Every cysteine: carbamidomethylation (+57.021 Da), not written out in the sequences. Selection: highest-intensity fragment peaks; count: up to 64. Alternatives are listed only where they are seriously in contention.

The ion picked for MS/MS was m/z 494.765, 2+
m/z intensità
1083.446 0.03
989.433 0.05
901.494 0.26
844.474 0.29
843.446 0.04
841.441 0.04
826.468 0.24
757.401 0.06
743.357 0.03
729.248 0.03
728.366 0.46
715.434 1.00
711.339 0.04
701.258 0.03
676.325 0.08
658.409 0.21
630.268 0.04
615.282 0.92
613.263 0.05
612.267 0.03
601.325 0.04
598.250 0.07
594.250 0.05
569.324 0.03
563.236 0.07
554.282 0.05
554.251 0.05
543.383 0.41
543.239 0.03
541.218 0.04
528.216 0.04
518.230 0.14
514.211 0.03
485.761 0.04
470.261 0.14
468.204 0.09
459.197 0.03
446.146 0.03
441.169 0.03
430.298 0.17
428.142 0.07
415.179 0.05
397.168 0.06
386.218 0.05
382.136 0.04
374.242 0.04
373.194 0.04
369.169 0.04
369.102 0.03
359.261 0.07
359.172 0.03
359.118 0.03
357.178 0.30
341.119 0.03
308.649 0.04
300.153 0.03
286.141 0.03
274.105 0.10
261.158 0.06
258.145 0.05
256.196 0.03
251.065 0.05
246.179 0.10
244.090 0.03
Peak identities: GEG internal 244.090; y2 246.179; b3 274.105; GDL internal 286.141; DLA internal 300.153; GEGD internal 359.118; y3 359.261; EGDL internal 415.179; b5-H2O 428.142; y4 430.298; b5 446.146; prec-H2O 2+ 485.761; b6-H2O 541.218; y5 543.383; b7-H2O 612.267; b7 630.268; y6 658.409; y7 715.434; b8 743.357; y8-H2O 826.468; y8 844.474; y9 901.494
Likeliest peptide: SGEGDLAIVK
Confidence: confident
Modified residues: none
Chemical formula: C42H73N11O16
Monoisotopic mass: 987.5237 Da
Matched intensity: 48%
Backbone bonds with an ion: 8 of 9
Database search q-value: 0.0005
Observed mass: 987.515 Da
Cleavage: one end was not made by the enzyme
Residues the ladder does not order: V9-K10

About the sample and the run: Sample origin: Rattus norvegicus. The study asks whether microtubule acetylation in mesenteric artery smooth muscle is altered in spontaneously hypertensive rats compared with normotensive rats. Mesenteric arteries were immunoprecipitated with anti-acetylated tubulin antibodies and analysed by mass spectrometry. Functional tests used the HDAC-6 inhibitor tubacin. Experimental condition: material: mesenteric artery; extract: anti-acetylated tubulin immunoprecipitation, trypsin and Glu-C digest. Digestion enzyme: trypsin. The experiment used timsTOF Pro as its mass spectrometer. The peak lists were processed by MaxQuant, which moves fragments of known charge to their 1+ m/z.